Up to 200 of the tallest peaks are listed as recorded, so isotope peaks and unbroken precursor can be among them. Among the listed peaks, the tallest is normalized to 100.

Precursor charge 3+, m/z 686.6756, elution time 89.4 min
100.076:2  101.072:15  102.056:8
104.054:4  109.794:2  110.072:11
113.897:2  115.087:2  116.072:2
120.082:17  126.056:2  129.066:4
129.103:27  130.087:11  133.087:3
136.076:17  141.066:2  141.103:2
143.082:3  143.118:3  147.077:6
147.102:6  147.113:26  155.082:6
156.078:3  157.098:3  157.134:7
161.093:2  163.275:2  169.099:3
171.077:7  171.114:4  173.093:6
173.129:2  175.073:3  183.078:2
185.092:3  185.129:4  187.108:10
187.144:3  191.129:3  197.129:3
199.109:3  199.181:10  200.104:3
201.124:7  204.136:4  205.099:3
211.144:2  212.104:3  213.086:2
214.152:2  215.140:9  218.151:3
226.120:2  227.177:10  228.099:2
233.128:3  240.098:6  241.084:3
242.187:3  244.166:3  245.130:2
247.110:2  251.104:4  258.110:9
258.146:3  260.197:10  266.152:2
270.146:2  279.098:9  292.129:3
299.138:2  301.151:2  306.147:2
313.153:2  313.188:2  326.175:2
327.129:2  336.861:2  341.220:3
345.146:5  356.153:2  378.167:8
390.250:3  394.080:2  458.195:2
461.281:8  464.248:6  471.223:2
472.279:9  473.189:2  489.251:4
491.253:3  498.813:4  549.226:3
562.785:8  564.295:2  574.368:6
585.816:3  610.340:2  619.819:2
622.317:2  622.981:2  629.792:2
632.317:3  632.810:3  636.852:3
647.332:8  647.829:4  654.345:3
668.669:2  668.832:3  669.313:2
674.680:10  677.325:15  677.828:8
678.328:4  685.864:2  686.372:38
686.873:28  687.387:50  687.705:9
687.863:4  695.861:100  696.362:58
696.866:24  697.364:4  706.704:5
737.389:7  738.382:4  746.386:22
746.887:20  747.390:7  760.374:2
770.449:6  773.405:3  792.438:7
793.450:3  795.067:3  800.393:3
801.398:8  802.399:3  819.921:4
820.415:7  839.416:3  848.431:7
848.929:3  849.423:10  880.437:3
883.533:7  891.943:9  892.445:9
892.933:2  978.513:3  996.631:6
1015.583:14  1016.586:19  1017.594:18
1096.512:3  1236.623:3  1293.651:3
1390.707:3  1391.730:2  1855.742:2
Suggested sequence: SSTSGFTPGGGGSSVSMIASRK - firm, 99%
Elemental formula: C84H140N26O32S
Calculated mass: 2056.9848 Da
Intensity explained: 40%
Bonds covered: 13 of 21
Species: Homo sapiens
Residues the ladder does not order: G10-V15, S16-M17, S20-R21
Peak identities: y_1 = 147.113, y_3 = 390.250, y_4 = 461.281, y_5 = 574.368, y_7 = 792.438, y_13 = 1236.623, y_14 = 1293.651, y_14++ = 647.332, y_15 = 1390.707, y_15++ = 695.861, y_16++ = 746.386, y_17++ = 819.921, y_18++ = 848.431, y_19++ = 891.943, b_2 = 175.073, y_1-H2O = 129.103, y_1-NH3 = 130.087, y_16-H2O++ = 737.389, y_18-H2O++ = 839.416, b_3-H2O = 258.110, b_4-H2O = 345.146, b_6-H2O = 549.226, a_2 = 147.077, int PGG = 212.104, int SGF = 292.129, int GFT = 306.147, int TPGG = 313.153, M immonium = 104.054, F immonium = 120.082, y_14++ isotope = 647.829, y_15++ isotope = 696.362, y_15++ 2nd isotope = 696.866, y_15++ 3rd isotope = 697.364, y_16++ isotope = 746.887, y_16++ 2nd isotope = 747.390, y_18++ isotope = 848.929, y_19++ isotope = 892.445

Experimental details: The biological source of the sample is Homo sapiens. Sample details: method: Q Exactive, LC-MS/MS. Fragmentation was done with HCD.